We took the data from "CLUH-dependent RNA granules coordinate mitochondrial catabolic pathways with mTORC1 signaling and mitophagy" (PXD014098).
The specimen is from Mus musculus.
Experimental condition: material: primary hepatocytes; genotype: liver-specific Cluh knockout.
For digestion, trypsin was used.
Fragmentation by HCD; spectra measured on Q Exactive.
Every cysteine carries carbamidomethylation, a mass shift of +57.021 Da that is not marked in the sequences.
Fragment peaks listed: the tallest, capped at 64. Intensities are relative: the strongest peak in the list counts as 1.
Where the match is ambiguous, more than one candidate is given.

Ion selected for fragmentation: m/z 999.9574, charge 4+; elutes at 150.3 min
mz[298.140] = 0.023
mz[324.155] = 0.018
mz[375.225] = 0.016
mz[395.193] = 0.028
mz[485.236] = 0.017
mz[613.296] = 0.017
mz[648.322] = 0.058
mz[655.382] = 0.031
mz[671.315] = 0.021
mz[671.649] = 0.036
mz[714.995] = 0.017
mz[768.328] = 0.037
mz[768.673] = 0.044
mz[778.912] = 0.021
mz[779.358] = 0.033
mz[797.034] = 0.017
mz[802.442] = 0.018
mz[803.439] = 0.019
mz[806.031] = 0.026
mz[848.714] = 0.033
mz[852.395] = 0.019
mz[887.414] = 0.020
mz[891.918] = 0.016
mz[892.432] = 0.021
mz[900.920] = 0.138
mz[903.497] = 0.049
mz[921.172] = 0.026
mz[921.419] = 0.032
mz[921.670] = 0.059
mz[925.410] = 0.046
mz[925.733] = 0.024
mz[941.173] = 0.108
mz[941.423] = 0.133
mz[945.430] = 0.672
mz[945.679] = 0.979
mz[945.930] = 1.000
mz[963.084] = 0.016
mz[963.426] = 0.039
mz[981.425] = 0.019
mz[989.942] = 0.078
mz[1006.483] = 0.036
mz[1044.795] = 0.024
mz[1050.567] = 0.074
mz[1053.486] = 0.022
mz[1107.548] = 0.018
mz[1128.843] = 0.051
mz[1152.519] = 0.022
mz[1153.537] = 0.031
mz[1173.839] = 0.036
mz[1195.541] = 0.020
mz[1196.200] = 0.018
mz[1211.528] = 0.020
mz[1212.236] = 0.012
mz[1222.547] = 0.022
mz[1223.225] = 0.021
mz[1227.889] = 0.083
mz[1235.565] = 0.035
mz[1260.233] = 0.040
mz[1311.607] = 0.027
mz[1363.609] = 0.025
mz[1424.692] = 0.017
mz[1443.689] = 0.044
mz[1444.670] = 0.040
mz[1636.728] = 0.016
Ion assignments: 375.225 = y3, 613.296 = b6, 648.322 = y6, 768.673 = y20^3, 779.358 = y7, 892.432 = y8, 921.419 = b25^3, 941.423 = b18^2, 945.430 = y34^4, 945.679 = y34^4 isotope, 945.930 = y34^4 2nd isotope, 981.425 = y17-NH3^2, 989.942 = y17^2, 1006.483 = y9, 1053.486 = y28^3, 1128.843 = y30^3, 1152.519 = y20^2, 1195.541 = y32^3, 1227.889 = y33^3, 1235.565 = y11, 1260.233 = y34^3, 1363.609 = y12, 1636.728 = y14
Best candidate: FAPPEAPEPWSGVRDGTSHPNMCLQNDNLMGSEDLK
Reliability: 90%
PTMs: only the fixed ones; Elemental formula: C170H258N48O58S3; Calculated mass: 3995.7877 Da; Error: +3.2 ppm; Intensity explained: 72%; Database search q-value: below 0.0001; Source protein: Pyrethroid hydrolase Ces2e (Ces2e, Q8BK48); Observed mass: 3995.800 Da; Stretches of unproven order: F1-A2, E5-A6, P7-E8, P9-G16, T17-S18, P20-M22, C23-L24, N26-D27, G31-E33, D34-K36